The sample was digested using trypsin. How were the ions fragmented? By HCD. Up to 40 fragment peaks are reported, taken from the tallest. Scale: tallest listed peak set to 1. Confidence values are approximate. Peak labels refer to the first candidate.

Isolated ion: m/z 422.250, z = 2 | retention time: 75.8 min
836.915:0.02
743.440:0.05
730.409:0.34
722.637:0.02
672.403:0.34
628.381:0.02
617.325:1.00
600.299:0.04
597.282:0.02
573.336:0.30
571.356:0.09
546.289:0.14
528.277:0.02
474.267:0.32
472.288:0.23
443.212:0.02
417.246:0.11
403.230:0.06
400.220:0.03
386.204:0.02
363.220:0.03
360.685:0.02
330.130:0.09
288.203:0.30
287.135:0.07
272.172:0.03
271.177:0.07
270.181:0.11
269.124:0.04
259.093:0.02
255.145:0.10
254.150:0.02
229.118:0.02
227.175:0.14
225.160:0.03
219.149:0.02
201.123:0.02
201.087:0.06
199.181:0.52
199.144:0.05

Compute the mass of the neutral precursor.
From (m/z − 1.00728) × 2 we get 842.485 Da.

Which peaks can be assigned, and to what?
a2 199.181
AE internal 201.087
b2 227.175
EE internal 259.093
y2-NH3 271.177
y2 288.203
AEE internal 330.130
y3-NH3 400.220
y3 417.246
LAEE internal 443.212
y4-H2O 528.277
y4 546.289
y5-NH3 600.299
y5 617.325
y6 730.409

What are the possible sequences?
LLAEEIR
Reliability: 99%
Other candidates: none
Probably co-isolated: GIVVAVER [z=2] - b3 270.181, y3 403.230, y4 474.267, y5 573.336, y6 672.403